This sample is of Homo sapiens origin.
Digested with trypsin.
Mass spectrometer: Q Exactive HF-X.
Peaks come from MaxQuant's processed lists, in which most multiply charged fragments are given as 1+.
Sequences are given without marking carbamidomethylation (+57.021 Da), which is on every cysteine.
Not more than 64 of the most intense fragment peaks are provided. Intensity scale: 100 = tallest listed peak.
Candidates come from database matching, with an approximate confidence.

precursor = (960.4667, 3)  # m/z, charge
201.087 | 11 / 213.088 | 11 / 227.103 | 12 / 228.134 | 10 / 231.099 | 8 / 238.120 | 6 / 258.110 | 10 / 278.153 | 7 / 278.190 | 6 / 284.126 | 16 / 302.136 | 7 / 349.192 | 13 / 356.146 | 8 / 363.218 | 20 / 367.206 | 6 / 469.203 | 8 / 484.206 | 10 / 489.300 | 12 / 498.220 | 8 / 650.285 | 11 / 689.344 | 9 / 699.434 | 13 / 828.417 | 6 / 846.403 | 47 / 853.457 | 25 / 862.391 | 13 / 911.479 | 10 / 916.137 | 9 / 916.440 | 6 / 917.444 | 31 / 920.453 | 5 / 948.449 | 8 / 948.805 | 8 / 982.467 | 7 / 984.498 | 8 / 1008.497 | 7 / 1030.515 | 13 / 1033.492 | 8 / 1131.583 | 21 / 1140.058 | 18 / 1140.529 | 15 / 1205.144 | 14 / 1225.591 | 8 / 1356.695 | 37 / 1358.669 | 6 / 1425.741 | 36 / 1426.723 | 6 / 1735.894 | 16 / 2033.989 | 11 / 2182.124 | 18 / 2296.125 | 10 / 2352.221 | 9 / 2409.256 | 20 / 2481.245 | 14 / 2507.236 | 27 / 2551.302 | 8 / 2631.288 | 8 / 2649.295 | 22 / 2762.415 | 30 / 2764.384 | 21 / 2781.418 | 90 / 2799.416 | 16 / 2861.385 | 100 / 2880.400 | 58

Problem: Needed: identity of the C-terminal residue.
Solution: Residue: lysine (K).

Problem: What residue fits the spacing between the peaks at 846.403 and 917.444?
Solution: The interval measures 71.041 and matches alanine (A), residue mass 71.037.

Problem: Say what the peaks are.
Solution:
  278.153 y2
  349.192 y3
  650.285 y6
  846.403 y8
  917.444 y9
  1030.515 y10
  1131.583 y11
  1033.492 y18^2
  1225.591 y22^2
  2507.236 y23
  2649.295 y25
  231.099 b2
  302.136 b3
  1356.695 b13
  2033.989 b19
  920.453 y17-H3PO4^2
  984.498 y18-H3PO4^2
  2182.124 y20-H3PO4
  2352.221 y22-H3PO4
  2409.256 y23-H3PO4
  1205.144 y23-H3PO4^2
  2551.302 y25-H3PO4
  2631.288 y25-H2O
  213.088 b2-H2O
  284.126 b3-H2O
  469.203 b6-H2O
  1425.741 b14-H3PO4
  916.440 b17-H2O^2
  1008.497 b19-H2O^2
  228.134 internal-GGL
  498.220 internal-PVGED

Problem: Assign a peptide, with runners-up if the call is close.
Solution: {"ETAAGGLTLKEERS[+79.9663]PQTLAPVGEDAMK": "95%"}

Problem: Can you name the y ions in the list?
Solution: y2, y3, y6, y8, y9, y10, y11, y18, y22, y23 and y25.

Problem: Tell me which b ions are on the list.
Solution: b2, b3, b13 and b19.